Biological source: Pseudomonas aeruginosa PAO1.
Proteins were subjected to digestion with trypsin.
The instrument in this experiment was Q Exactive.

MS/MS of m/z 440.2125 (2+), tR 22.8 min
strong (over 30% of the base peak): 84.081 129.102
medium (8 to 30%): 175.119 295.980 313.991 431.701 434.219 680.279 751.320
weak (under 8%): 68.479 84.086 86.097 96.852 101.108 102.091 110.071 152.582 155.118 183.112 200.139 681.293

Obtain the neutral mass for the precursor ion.
878.410 Da, i.e. (m/z − 1.00728) × 2.

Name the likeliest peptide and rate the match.
KAMDC[Carbamidomethyl]VR (0.99)

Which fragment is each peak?
mz,ion
84.081,imm(K-17)
101.108,a1
175.119,y1
183.112,b2-17
200.139,b2
431.701,precursor-17(2+)
434.219,y3
680.279,y5
751.320,y6

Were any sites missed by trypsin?
Yes, 1: after K1.

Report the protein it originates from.
GP-PDE domain-containing protein (PA4792, Q9HV16), residues 255 to 261.

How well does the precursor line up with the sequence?
Calculated m/z: 440.2124; error: +0.2 ppm.

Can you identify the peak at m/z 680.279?
mz=680.279; ion=y5; description=the last 5 residues (MDCVR), charge 1+